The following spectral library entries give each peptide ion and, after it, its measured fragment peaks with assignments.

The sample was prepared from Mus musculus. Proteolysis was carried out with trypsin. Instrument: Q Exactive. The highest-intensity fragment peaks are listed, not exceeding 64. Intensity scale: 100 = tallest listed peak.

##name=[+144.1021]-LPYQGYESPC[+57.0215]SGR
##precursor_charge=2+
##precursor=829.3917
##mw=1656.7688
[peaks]
133.043 (7) [immonium C(cam)]  136.076 (29) [immonium Y]  145.108 (100) [whole tag]  158.092 (12) [y1-NH3]
175.119 (29) [y1]  181.097 (7)  230.096 (11) [int PC[+57.0215]-CO]  230.198 (31) [a1]
232.140 (12) [y2]  233.128 (57) [int PY-CO]  246.156 (6)  258.090 (26) [int PC[+57.0215]]
258.193 (31) [b1]  261.123 (24) [int PY]  274.151 (8)  278.150 (8)
291.215 (17)  292.129 (8) [int YQ]  304.128 (6)  319.172 (11) [y3]
331.173 (11)  332.123 (8)  345.122 (13) [int SPC[+57.0215]]  349.150 (10) [int YQG]
378.247 (16)  385.118 (6)  389.181 (26) [int PYQ]  402.143 (5) [int PC[+57.0215]SG]
402.246 (20)  419.170 (11)  430.241 (25)  446.203 (11) [int PYQG]
462.175 (6) [y4-NH3]  484.263 (7)  489.278 (11)  490.314 (6) [a3]
506.304 (9)  512.257 (13)  516.223 (15)  518.309 (9) [b3]
529.309 (11)  559.229 (35) [y5-NH3]  576.256 (42) [y5]  581.271 (12)
603.256 (6)  605.375 (8)  633.278 (5)  646.262 (13) [y6-NH3]
658.352 (7)  663.288 (66) [y6]  774.319 (6) [y7-H2O]  792.331 (19) [y7]
825.342 (7)  955.392 (15) [y8]  1012.415 (63) [y9]  1122.463 (7) [y10-H2O]
1123.447 (25) [y10-NH3]  1140.472 (26) [y10]  1303.535 (21) [y11]  1309.582 (6)
1382.574 (7) [y12-H2O]  1383.567 (9) [y12-NH3]  1400.589 (97) [y12]  1513.674 (25)
Match confidence: 99%

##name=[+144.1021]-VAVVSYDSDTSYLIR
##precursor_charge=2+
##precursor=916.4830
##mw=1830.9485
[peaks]
103.810 (6)  108.268 (7)  108.870 (6)  109.943 (6)
110.071 (38)  112.086 (7) [immonium R-NH3]  119.934 (6)  120.080 (32)
125.643 (7)  126.055 (13)  136.076 (33) [immonium Y]  138.055 (27)
145.109 (100) [whole tag]  145.747 (9)  147.846 (9)  150.556 (8)
156.789 (9)  158.092 (11) [y1-NH3]  159.091 (19)  163.119 (15)
172.716 (9)  175.119 (84) [y1]  178.211 (36)  202.083 (17)
211.144 (10)  216.182 (21) [a1]  220.119 (22)  221.103 (31)
228.183 (18)  230.196 (11)  244.178 (27) [b1]  248.114 (12)
249.098 (32)  250.117 (11)  258.194 (10)  289.684 (10)
291.215 (35)  315.215 (67) [b2]  354.638 (11)  386.290 (32) [a3]
388.266 (12)  404.227 (12)  414.283 (63) [b3]  420.117 (13)
434.218 (11)  443.270 (12)  449.643 (11)  462.279 (42)
471.305 (17)  475.302 (12)  572.382 (10)  575.365 (13)
622.334 (14)  659.362 (13)  736.857 (13)  752.430 (57) [y6]
756.823 (13)  898.473 (16)  954.489 (30) [y8]  1319.611 (33) [y11]
1418.676 (13) [y12]
Match confidence: 99%

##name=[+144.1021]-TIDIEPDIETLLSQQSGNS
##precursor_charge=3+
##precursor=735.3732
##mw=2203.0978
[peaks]
101.071 (7) [immonium Q]  102.055 (7) [immonium E]  110.071 (5)  120.081 (20)
136.076 (21)  145.109 (8) [whole tag]  159.091 (5)  175.119 (10)
183.149 (5)  185.092 (7) [int PD-CO]  187.143 (5) [int TL-CO]  195.076 (6)
198.087 (7) [int SQ-H2O]  199.071 (5)  201.123 (7) [int LS]  202.082 (5) [y2-H2O]
203.066 (10) [y2-NH3]  213.087 (35) [int PD]  215.139 (7) [int TL]  216.098 (15) [int SQ]
220.092 (5) [y2]  240.097 (5)  243.133 (6) [int IE]  246.156 (12) [b1]
257.124 (6) [int QQ]  259.103 (6) [y3-H2O]  260.087 (6) [y3-NH3]  260.136 (5)
274.187 (10)  291.215 (12)  298.175 (6)  326.170 (17) [int PDI]
327.129 (6)  331.172 (8)  344.156 (10) [int SQQ]  350.134 (10)
359.241 (8) [b2]  381.128 (6)  396.140 (5)  450.246 (10)
455.212 (8) [int DIEP]  474.268 (72) [b3]  478.241 (21)  538.252 (9)
587.352 (40) [b4]  591.326 (8)  648.348 (11)  669.865 (6)
688.401 (5) [a5]  707.386 (5)  714.387 (7)  716.395 (100) [b5]
738.395 (5)  878.354 (5)  879.349 (8)  910.464 (5) [b7-H2O]
927.476 (5)  928.474 (58) [b7]  930.472 (5)  1041.558 (10) [b8]
1042.421 (5)  1170.600 (5) [b9]  1253.629 (8) [b10-H2O]  1324.660 (5)
Match confidence: 99%